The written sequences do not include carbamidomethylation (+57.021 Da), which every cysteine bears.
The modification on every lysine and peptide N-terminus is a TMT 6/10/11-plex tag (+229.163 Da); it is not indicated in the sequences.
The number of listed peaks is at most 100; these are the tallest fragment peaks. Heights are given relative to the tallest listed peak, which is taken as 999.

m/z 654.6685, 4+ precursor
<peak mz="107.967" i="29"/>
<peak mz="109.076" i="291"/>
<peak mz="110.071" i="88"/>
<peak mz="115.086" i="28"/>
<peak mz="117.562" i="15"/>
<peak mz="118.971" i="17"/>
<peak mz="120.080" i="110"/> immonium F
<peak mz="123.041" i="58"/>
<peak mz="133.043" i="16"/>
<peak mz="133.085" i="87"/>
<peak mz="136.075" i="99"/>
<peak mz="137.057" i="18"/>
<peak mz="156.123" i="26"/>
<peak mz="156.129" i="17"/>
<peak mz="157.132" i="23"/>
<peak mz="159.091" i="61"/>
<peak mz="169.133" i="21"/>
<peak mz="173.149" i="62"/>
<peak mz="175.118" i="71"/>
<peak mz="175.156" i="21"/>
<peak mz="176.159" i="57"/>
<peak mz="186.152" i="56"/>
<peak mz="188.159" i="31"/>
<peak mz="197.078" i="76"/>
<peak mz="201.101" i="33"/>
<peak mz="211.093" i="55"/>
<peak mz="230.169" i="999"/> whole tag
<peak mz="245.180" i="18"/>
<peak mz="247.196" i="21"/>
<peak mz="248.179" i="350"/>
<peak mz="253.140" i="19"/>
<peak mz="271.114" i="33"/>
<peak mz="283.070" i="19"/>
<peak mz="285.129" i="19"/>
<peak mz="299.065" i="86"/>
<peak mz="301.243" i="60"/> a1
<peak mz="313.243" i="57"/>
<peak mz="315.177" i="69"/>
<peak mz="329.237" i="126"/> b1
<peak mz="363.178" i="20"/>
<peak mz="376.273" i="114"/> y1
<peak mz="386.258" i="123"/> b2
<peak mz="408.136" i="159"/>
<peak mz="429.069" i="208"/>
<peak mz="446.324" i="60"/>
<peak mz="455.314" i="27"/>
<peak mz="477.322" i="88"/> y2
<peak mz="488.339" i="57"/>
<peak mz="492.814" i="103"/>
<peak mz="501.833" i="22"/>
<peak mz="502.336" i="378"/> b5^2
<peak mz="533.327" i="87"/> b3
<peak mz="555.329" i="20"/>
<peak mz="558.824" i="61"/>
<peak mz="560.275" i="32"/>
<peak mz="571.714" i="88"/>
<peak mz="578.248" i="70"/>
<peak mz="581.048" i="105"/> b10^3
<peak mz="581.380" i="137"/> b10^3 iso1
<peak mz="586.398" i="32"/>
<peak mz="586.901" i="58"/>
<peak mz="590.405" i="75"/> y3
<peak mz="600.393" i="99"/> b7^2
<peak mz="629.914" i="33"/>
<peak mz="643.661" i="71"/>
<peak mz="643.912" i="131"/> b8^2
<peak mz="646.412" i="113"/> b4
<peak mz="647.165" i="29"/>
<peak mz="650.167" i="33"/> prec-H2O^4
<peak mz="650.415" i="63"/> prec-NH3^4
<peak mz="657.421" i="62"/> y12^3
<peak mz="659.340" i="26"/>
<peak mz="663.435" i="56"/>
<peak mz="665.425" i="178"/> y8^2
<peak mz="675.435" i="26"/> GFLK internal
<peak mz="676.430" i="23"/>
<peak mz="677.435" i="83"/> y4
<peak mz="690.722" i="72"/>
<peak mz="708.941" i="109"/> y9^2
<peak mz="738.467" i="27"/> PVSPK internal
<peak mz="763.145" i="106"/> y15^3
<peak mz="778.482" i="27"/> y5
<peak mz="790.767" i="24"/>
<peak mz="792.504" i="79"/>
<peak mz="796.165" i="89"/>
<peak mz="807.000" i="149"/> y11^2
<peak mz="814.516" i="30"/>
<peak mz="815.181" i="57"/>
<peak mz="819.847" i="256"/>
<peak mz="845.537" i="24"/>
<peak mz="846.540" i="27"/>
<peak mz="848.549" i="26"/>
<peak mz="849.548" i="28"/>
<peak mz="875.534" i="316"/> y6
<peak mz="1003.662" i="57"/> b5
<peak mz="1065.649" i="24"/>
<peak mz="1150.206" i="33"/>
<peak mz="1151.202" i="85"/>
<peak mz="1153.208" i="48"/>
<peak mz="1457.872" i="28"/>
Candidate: VGFLKPVSPKPTSLTK (0.99)
Theoretical neutral mass: 2614.6597 Da | Bonds covered: 13 of 15 | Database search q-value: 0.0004 | Protein: FYN-binding protein 1 (Fyb1, O35601) | Position in protein: 107-122 | Organism: Mus musculus | Residues the ladder does not order: P6-V7, P9-K10

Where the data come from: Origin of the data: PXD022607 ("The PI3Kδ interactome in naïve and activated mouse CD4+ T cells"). Origin (species): Mus musculus. Proteolytic enzyme: trypsin. The instrument in this experiment was Q Exactive Plus; ions were fragmented by HCD.